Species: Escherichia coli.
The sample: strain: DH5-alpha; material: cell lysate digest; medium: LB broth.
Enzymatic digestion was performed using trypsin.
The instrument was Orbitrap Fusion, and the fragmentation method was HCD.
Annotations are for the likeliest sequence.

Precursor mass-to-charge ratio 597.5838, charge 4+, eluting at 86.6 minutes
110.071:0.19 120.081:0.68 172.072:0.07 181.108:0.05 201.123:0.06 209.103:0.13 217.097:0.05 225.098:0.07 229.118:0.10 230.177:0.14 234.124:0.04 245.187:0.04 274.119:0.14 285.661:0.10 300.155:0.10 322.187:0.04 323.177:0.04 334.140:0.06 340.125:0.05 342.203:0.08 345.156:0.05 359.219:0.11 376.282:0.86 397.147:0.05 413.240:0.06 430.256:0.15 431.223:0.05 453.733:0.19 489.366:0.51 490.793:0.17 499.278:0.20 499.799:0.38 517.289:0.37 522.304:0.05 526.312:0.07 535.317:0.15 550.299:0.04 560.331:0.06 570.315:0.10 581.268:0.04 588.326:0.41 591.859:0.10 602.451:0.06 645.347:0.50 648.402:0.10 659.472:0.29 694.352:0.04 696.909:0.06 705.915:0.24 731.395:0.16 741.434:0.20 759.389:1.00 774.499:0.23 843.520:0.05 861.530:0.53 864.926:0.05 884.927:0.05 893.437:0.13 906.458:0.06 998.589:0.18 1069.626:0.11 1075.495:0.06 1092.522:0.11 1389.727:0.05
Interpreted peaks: 376.28 y1, 489.37 y2, 245.19 y2 2+, 602.45 y3, 659.47 y4, 774.50 y5, 861.53 y6, 998.59 y7, 499.80 y7 2+, 1069.63 y8, 535.32 y8 2+, 591.86 y9 2+, 648.40 y10 2+, 705.92 y11 2+, 741.43 y12 2+, 359.22 b1, 430.26 b2, 517.29 b3, 588.33 b4, 645.35 b5, 759.39 b6, 906.46 b7, 1092.52 b9, 1389.73 b12, 864.93 b15 2+, 893.44 b16 2+, 843.52 y6-H2O, 490.79 y7-H2O 2+, 526.31 y8-H2O 2+, 696.91 y11-H2O 2+, 499.28 b3-H2O, 570.32 b4-H2O, 1075.50 b9-NH3, 884.93 b16-NH3 2+, 560.33 a4, 731.40 a6, 172.07 internal GN, 181.11 internal AH-CO, 201.12 internal DL-CO, 209.10 internal AH, 225.10 internal HS, 229.12 internal DL, 300.16 internal ADL, 322.19 internal LAH, 334.14 internal FAD, 340.13 internal HSD, 342.20 internal DLL, 397.15 internal HSDG, 413.24 internal ADLL, 110.07 imm(H), 120.08 imm(F)
Candidates, best first: {"[TMT6plex]-EASAGNFADLLAHSDGLIK[TMT6plex]": 0.99}
Mods: a TMT 6/10/11-plex tag on the N-terminus and a TMT 6/10/11-plex tag on K19
Error: +6.8 ppm
Matched intensity: 91%
Backbone bonds with an ion: 18 of 18
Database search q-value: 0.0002
Source protein: Glutaredoxin 2 (grxB, P0AC61)
Residues: 127-145
Neutral mass: 2386.306 Da
Order taken from the database: none